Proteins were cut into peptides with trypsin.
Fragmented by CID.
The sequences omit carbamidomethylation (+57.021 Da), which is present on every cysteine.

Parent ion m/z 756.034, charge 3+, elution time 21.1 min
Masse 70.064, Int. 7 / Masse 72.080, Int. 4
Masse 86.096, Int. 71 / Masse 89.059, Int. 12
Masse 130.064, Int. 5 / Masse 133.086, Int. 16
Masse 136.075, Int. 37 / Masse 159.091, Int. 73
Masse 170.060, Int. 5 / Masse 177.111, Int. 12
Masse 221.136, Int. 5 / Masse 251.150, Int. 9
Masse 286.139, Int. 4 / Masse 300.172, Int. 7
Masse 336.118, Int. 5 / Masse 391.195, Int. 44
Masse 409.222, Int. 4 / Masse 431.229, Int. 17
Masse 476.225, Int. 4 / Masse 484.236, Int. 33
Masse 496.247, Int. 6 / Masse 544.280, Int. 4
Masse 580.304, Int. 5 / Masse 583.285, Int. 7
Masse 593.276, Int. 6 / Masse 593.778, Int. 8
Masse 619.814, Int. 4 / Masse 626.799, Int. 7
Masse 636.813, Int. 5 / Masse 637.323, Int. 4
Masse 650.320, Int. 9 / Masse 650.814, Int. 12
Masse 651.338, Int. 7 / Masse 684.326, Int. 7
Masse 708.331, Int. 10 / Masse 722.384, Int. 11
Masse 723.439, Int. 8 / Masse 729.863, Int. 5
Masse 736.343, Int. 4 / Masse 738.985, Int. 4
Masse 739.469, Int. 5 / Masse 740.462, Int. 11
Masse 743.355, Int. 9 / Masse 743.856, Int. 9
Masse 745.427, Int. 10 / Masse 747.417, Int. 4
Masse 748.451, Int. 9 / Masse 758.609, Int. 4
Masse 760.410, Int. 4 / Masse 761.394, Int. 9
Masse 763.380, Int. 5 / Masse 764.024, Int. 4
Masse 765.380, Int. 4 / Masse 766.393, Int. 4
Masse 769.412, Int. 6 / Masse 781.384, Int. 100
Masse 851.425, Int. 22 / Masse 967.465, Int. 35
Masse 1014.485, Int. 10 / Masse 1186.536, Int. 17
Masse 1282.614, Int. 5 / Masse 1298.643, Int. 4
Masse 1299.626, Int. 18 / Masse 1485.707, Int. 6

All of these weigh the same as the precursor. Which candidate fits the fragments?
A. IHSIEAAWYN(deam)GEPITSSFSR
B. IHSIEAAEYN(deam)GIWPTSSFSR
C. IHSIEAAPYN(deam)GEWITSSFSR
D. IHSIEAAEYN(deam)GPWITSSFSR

B - IHSIEAAEYN(deam)GIWPTSSFSR. Matched fragment ions of the b and y series: 10 for A, 22 for B, 8 for C and 14 for D.

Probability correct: 95%
Peak identities:
409.222,y(3)
496.247,y(4)
583.285,y(5)
684.326,y(6)
781.384,y(7)
391.195,y(7)++
967.465,y(8)
484.236,y(8)++
626.799,y(11)++
708.331,y(12)++
251.150,b(2)
580.304,b(5)
651.338,b(6)
722.384,b(7)
851.425,b(8)
1014.485,b(9)
1186.536,b(11)
593.778,b(11)++
1299.626,b(12)
650.320,b(12)++
1485.707,b(13)
743.355,b(13)++
763.380,y(7)-H2O
1282.614,b(12)-NH3
286.139,int N(deam)GI
300.172,int IW
336.118,int YN(deam)G
70.064,imm. P
86.096,imm. L/I
136.075,imm. Y
159.091,imm. W
743.856,b(13)++ isotope